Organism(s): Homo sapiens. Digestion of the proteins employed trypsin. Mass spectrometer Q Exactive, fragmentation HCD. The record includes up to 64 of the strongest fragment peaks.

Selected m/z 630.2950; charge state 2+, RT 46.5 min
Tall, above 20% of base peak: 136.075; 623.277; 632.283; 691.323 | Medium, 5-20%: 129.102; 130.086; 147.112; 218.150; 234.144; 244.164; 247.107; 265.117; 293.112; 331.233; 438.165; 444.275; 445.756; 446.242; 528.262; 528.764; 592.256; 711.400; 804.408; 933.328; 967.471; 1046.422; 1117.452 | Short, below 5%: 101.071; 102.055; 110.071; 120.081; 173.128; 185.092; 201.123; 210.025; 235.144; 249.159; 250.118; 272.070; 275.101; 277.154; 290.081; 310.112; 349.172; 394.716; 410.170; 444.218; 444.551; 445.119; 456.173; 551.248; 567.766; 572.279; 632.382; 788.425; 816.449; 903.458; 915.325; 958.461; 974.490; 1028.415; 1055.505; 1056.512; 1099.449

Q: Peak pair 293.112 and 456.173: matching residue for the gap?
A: The step is 163.061; tyrosine (Y) has residue mass 163.063 and matches it.

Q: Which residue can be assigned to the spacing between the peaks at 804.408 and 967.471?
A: A difference of 163.063 is observed; it matches tyrosine (Y), residue mass 163.063.

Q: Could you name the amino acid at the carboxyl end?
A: Lysine, written K.

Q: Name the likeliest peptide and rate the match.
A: EYYLVNEDSK [confident]

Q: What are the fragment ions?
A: y1 = 147.112; y2 = 234.144; y3 = 349.172; y5 = 592.256; y6 = 691.323; y7 = 804.408; y8 = 967.471; b2 = 293.112; b3 = 456.173; y1-H2O = 129.102; y1-NH3 = 130.086; b2-H2O = 275.101; b3-H2O = 438.165; b4-H2O = 551.248; a1 = 102.055; a2 = 265.117; immonium Y = 136.075

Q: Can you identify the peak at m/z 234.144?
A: m/z 234.144, ion y2, the last 2 residues (SK), charge 1+.

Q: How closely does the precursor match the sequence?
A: We calculate m/z 630.2932, so the error is +2.9 ppm.